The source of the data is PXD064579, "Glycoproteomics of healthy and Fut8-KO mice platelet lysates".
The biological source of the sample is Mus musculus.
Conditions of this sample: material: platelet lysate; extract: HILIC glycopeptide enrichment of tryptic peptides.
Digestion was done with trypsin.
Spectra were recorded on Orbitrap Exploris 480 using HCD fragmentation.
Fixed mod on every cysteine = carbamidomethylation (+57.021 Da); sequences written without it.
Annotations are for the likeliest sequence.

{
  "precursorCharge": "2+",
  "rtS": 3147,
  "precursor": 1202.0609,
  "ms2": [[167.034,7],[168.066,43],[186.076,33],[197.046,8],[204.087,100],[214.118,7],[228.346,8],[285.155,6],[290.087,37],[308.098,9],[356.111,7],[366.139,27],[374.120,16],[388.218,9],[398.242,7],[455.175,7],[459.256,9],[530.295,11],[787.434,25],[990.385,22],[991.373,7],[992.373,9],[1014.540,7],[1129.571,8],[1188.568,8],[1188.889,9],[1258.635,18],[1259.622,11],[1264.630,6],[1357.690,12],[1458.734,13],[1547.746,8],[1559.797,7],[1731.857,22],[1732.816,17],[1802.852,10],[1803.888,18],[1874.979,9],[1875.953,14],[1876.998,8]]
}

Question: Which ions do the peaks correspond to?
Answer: 459.256 [y5+]; 530.295 [y6+]; 787.434 [y9+]; 1014.540 [y11+]; 1129.571 [y12+]; 1258.635 [y13+]; 1357.690 [y14+]; 1458.734 [y15+]; 1559.797 [y16+]; 1731.857 [y18+]; 1802.852 [y19+]; 374.120 [b3+]; 356.111 [b3-H2O+]; 455.175 [b4-H2O+]; 285.155 [int(QVG)]

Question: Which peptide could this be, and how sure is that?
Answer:
  EDEVQAGDTTVEDQVGTVASGPAK [secure, 99%]